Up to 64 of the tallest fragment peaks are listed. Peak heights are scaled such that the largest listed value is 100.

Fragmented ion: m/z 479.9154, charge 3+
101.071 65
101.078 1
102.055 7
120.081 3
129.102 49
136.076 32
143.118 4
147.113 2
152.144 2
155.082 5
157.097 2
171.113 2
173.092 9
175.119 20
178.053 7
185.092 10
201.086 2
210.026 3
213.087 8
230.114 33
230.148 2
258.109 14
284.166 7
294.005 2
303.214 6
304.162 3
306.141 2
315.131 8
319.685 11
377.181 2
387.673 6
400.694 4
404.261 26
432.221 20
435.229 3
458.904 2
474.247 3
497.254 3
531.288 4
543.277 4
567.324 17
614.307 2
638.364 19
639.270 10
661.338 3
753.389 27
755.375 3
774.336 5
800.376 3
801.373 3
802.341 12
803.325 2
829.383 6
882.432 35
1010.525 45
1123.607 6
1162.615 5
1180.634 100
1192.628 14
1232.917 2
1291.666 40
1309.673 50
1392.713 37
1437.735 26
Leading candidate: AE(cam)GLKEDAYTKR
Assignment confidence: likely
Lower-ranked matches: (cam)-AEGLKEDAYTKR (unlikely)
Localization is not certain.
Observed mass: 1436.724 Da
Identified fragments, assuming the first:
102.055,E immonium
136.076,Y immonium
143.118,int. GL-28
171.113,int. GL
175.119,y1
230.114,a2
230.148,int. TK
258.109,b2
284.166,y4^2
303.214,y2
315.131,b3
319.685,y5^2
400.694,b7^2
404.261,y3
497.254,y8-17^2
567.324,y4
638.364,y5
753.389,y6
800.376,b7
801.373,b7 13C
882.432,y7
1010.525,y8
1123.607,y9
1162.615,y10-18
1180.634,y10
1437.735,p

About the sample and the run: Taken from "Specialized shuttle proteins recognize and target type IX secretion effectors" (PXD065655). The analysed material came from Flavobacterium johnsoniae. Sample details: strain: CJ1827 (streptomycin-resistant derivative of ATCC 17061); material: cell lysate; medium: Casitone Yeast Extract (CYE); extract: anti-GFP co-immunoprecipitation after DSSO cross-linking. The digestion used trypsin. MS used: Q Exactive Plus. Multiply charged fragments may be listed at their singly charged m/z, since the data were charge-deconvoluted.